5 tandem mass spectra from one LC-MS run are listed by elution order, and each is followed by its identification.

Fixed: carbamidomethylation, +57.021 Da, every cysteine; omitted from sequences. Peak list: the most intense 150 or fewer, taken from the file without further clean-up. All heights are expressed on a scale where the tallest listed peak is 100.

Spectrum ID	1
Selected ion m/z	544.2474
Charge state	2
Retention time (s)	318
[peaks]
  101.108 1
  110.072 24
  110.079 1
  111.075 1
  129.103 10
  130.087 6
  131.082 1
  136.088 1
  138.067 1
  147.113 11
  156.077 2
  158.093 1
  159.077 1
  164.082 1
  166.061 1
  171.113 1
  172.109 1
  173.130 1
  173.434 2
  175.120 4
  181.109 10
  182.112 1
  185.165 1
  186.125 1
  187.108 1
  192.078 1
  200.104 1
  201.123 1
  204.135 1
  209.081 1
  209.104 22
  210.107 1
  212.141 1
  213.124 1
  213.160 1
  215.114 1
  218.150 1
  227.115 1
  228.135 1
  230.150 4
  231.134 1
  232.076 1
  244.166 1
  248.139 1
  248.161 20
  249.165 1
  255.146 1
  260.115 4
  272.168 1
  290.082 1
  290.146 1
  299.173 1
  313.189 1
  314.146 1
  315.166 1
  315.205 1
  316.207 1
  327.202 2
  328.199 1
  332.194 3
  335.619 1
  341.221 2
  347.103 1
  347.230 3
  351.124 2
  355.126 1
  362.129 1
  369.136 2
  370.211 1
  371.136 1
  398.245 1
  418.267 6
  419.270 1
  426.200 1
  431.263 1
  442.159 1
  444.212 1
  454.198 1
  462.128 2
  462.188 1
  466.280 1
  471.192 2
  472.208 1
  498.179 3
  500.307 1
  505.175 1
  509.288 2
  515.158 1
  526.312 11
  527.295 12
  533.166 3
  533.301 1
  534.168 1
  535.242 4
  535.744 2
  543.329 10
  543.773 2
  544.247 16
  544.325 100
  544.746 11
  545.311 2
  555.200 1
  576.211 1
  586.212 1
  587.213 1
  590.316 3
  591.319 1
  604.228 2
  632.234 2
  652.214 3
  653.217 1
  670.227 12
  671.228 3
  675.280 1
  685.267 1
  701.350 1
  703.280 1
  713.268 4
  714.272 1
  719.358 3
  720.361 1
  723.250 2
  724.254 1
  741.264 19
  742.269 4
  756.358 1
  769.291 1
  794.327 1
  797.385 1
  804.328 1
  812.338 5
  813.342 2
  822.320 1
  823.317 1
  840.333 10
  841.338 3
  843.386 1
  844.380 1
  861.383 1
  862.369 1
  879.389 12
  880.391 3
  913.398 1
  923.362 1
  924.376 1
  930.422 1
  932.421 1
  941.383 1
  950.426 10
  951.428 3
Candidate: HACEGDAVTK 99%
Monoisotopic mass: 1086.4764 Da
Order not fixed by the main ion series: none
Interpreted peaks:
147.113	y1
248.161	y2
347.230	y3
418.267	y4
590.316	y6
719.358	y7
879.389	y8
950.426	y9
209.104	b2
369.136	b3
498.179	b4
555.200	b5
670.227	b6
335.619	b6++
741.264	b7
371.136	b7++
840.333	b8
941.383	b9
471.192	b9++
129.103	y1-H2O
130.087	y1-NH3
230.150	y2-H2O
231.134	y2-NH3
701.350	y7-H2O
861.383	y8-H2O
862.369	y8-NH3
932.421	y9-H2O
351.124	b3-H2O
652.214	b6-H2O
723.250	b7-H2O
362.129	b7-H2O++
822.320	b8-H2O
923.362	b9-H2O
462.188	b9-H2O++
181.109	a2
713.268	a7
812.338	a8
535.242	parent-H2O++
544.247	parent++
171.113	int. AV
173.130	int. VT-CO
201.123	int. VT
232.076	int. AC
290.082	int. CE
347.103	int. CEG
462.128	int. CEGD
101.108	K immonium
110.072	H immonium
111.075	H immonium iso1
182.112	a2 iso1
210.107	b2 iso1
249.165	y2 iso1
419.270	y4 iso1
535.744	parent-H2O++ iso1
544.746	parent++ iso1
591.319	y6 iso1
653.217	b6-H2O iso1
671.228	b6 iso1
714.272	a7 iso1
720.361	y7 iso1
724.254	b7-H2O iso1
742.269	b7 iso1
813.342	a8 iso1
823.317	b8-H2O iso1
841.338	b8 iso1
880.391	y8 iso1
951.428	y9 iso1

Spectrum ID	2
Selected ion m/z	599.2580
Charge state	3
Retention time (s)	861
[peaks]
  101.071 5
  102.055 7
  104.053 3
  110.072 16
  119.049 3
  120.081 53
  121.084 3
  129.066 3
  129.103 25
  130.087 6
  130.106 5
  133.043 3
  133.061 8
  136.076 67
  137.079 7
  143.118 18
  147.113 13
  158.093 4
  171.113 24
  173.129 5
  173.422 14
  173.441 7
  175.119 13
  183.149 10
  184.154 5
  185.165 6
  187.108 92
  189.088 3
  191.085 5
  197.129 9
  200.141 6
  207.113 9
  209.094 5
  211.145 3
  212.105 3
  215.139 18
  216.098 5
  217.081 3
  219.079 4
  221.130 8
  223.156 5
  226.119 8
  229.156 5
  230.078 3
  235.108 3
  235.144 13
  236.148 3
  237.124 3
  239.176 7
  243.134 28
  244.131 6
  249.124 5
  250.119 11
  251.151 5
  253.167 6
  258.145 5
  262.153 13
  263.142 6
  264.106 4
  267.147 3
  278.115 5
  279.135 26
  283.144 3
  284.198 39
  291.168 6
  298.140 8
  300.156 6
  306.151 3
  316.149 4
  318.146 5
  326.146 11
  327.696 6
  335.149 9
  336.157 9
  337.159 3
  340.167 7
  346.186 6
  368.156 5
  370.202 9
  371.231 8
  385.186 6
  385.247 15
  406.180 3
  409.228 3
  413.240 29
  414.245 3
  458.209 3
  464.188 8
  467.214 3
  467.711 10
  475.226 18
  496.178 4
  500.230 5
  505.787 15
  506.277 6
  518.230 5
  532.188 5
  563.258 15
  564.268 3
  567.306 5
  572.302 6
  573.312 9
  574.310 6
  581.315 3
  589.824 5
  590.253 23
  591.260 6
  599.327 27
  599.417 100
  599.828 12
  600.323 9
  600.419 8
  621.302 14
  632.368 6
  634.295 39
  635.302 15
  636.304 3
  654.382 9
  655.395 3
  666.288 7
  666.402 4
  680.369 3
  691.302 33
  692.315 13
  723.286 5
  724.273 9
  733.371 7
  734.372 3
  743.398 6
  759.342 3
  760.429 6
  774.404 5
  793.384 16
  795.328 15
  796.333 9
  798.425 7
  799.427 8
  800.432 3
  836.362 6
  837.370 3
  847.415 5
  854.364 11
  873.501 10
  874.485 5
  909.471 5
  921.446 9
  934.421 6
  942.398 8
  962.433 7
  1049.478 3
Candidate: GLEHNDEFYTDENGR 99%
Monoisotopic mass: 1794.7445 Da
Order not fixed by the main ion series: G1-L2, H4-D6, N13-G14
Interpreted peaks:
175.119	y1
346.186	y3
475.226	y4
590.253	y5
691.302	y6
854.364	y7
171.113	b2
300.156	b3
666.288	b6
795.328	b7
942.398	b8
158.093	y1-NH3
836.362	y7-H2O
143.118	a2
496.178	int. EHND
102.055	E immonium
110.072	H immonium
120.081	F immonium
136.076	Y immonium
121.084	F immonium iso1
137.079	Y immonium iso1
591.260	y5 iso1
796.333	b7 iso1
837.370	y7-H2O iso1

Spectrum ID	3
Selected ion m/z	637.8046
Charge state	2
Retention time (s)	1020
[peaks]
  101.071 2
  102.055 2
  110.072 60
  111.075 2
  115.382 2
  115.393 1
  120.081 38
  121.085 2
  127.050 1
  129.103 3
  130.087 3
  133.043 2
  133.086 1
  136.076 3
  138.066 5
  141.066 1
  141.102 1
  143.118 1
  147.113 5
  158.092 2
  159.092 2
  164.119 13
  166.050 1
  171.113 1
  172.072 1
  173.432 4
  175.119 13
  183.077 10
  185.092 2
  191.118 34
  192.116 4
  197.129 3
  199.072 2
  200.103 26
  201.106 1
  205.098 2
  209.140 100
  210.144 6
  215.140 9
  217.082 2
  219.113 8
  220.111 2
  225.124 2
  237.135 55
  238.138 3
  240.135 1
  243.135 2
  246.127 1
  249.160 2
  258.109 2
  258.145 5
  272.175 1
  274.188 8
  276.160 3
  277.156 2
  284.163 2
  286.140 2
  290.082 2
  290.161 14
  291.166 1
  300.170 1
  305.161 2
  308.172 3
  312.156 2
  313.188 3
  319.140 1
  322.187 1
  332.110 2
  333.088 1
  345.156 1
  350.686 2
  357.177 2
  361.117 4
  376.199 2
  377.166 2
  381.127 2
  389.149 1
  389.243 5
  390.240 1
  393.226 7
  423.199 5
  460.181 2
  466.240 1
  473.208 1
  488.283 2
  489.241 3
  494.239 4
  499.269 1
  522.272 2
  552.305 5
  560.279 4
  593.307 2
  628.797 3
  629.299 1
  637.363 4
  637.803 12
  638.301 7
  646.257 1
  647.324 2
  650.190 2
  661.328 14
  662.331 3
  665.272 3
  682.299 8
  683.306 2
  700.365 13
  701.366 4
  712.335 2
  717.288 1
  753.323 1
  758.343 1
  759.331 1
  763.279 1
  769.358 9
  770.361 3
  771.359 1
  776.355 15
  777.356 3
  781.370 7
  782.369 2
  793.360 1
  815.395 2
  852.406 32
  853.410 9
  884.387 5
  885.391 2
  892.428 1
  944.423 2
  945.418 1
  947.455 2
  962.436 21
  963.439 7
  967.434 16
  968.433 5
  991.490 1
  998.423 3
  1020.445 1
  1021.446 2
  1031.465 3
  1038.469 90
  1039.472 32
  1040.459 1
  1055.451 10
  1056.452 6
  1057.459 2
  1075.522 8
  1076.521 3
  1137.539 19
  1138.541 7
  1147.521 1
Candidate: HVADAVCEAFR 99%
Monoisotopic mass: 1273.5874 Da
Order not fixed by the main ion series: none
Interpreted peaks:
175.119	y1
322.187	y2
393.226	y3
522.272	y4
682.299	y5
781.370	y6
852.406	y7
967.434	y8
1038.469	y9
1137.539	y10
237.135	b2
308.172	b3
423.199	b4
494.239	b5
593.307	b6
158.092	y1-NH3
305.161	y2-NH3
376.199	y3-NH3
665.272	y5-NH3
1021.446	y9-NH3
290.161	b3-H2O
209.140	a2
466.240	a5
628.797	parent-H2O++
637.803	parent++
143.118	int. VA-CO
171.113	int. VA
191.118	int. AF-CO
219.113	int. AF
258.109	int. ADA
286.140	int. VAD
290.082	int. CE
357.177	int. VADA
361.117	int. CEA
389.149	int. VCE
102.055	E immonium
110.072	H immonium
120.081	F immonium
133.043	C(cam) immonium
111.075	H immonium iso1
121.085	F immonium iso1
210.144	a2 iso1
238.138	b2 iso1
291.166	b3-H2O iso1
629.299	parent-H2O++ iso1
638.301	parent++ iso1
683.306	y5 iso1
782.369	y6 iso1
853.410	y7 iso1
968.433	y8 iso1
1039.472	y9 iso1
1138.541	y10 iso1

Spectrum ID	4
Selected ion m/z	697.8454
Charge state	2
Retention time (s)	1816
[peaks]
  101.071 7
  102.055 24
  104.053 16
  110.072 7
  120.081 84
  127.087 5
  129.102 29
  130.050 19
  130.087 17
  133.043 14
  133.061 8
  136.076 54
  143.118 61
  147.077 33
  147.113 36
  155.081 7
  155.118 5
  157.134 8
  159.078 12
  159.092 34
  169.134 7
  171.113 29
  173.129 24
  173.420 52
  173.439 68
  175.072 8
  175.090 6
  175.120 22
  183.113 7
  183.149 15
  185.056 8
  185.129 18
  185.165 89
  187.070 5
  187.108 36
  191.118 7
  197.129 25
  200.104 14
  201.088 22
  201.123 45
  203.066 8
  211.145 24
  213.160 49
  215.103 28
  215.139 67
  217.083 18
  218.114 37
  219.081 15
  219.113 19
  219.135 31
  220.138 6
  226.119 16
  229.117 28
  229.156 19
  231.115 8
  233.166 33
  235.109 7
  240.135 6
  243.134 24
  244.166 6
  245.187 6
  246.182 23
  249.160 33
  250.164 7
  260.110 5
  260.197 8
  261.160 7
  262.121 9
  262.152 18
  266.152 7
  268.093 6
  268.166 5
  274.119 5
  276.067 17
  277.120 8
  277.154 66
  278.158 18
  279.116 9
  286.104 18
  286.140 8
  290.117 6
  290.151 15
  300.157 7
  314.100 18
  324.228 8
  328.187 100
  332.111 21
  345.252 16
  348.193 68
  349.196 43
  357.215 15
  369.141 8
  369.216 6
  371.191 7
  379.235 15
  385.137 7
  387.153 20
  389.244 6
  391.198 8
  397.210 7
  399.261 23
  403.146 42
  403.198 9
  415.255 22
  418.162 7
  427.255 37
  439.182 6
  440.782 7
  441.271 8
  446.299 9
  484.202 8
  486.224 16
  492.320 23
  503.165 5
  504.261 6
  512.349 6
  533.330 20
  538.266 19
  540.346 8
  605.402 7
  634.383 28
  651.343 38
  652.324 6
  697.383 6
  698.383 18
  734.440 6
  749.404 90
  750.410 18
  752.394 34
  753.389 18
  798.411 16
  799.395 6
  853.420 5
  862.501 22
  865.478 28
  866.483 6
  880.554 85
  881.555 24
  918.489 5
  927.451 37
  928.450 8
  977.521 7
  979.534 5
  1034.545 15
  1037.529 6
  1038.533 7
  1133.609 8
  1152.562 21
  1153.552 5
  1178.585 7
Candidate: LEDGDLTLFESR 90%
Monoisotopic mass: 1393.6725 Da
Order not fixed by the main ion series: L1-E2, G4-D5
Interpreted peaks:
175.120	y1
262.152	y2
391.198	y3
538.266	y4
651.343	y5
752.394	y6
865.478	y7
1037.529	y9
1152.562	y10
243.134	b2
215.139	a2
102.055	E immonium
120.081	F immonium
866.483	y7 iso1
1038.533	y9 iso1

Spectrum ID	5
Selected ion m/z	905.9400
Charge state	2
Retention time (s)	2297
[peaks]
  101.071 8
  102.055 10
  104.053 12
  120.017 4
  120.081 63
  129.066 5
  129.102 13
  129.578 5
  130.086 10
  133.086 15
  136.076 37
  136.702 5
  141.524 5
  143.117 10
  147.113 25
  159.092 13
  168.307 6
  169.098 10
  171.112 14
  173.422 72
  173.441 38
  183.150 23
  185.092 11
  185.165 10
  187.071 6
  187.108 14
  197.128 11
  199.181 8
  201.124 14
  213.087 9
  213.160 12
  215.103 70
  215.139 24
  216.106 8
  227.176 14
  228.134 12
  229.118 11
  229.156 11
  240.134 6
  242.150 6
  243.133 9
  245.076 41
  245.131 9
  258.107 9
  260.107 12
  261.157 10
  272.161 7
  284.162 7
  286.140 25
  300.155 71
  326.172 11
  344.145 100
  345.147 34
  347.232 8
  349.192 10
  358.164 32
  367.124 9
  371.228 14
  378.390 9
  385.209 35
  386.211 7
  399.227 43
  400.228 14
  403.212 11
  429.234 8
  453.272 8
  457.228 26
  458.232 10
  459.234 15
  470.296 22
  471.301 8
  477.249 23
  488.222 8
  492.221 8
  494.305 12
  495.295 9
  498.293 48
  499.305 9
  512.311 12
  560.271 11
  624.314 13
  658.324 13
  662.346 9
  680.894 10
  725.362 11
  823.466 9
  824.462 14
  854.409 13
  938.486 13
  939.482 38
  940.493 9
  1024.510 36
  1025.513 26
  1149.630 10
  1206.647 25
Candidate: ADLMQEVAVETFGAMAK 99%
Monoisotopic mass: 1809.8641 Da
Order not fixed by the main ion series: A1-D2, M4-V7, A8-V9, G13-A14, M15-A16
Interpreted peaks:
147.113	y1
349.192	y3
477.249	y5
624.314	y6
725.362	y7
854.409	y8
1024.510	y10
187.071	b2
300.155	b3
129.102	y1-H2O
130.086	y1-NH3
201.124	y2-NH3
272.161	a3
260.107	int. GAM
101.071	Q immonium
102.055	E immonium
104.053	M immonium
120.081	F immonium
1025.513	y10 iso1

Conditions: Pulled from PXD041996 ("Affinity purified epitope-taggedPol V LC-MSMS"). The sample comes from Arabidopsis thaliana. Recorded for this sample: strain: T87 cell line; material: cultured cells; genotype: stably expressing 3xFLAG-10xHis-NRPE1 and GFP; extract: anti-FLAG affinity purified Pol V complex; medium: JPL3 medium. Digestion: trypsin. Instrument used: Q Exactive. Fragmentation used: HCD.